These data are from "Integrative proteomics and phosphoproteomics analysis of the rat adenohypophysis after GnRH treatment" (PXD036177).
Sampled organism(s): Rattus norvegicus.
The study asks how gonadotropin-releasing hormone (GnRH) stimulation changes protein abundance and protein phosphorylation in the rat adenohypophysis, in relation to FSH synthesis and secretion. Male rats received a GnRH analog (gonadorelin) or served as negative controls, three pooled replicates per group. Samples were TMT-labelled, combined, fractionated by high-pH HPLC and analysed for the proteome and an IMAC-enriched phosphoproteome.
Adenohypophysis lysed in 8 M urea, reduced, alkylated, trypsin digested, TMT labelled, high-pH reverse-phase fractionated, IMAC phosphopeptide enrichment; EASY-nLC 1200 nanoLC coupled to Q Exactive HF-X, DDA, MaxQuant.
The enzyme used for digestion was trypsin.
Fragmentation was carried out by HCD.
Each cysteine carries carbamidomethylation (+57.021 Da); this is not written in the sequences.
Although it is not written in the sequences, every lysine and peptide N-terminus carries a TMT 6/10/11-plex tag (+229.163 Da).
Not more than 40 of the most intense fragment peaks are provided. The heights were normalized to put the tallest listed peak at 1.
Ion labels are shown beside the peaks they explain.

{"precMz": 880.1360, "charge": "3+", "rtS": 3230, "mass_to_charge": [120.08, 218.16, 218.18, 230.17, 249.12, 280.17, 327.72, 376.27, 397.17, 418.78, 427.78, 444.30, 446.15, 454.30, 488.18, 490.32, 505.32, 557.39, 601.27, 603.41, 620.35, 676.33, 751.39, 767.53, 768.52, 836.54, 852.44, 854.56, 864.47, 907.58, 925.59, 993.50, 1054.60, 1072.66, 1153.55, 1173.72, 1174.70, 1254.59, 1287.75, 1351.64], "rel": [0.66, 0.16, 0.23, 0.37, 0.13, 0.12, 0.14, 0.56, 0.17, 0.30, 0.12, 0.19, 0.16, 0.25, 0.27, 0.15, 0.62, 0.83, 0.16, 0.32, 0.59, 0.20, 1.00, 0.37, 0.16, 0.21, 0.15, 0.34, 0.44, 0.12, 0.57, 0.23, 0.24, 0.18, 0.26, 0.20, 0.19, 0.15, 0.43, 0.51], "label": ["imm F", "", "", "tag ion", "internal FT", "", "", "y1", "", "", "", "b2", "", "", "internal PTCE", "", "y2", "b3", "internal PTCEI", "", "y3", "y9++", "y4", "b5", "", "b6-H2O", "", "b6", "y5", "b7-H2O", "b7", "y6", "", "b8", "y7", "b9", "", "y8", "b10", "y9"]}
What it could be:
  ITLPLSAFTNPTCEIMDEK - 0.99
PTMs: only the fixed ones
Theoretical neutral mass: 2637.3800 Da
Precursor mass error: +2.4 ppm
Share of listed intensity explained: 77%
Bond coverage: 16 of 18
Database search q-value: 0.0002
Observed mass: 2637.386 Da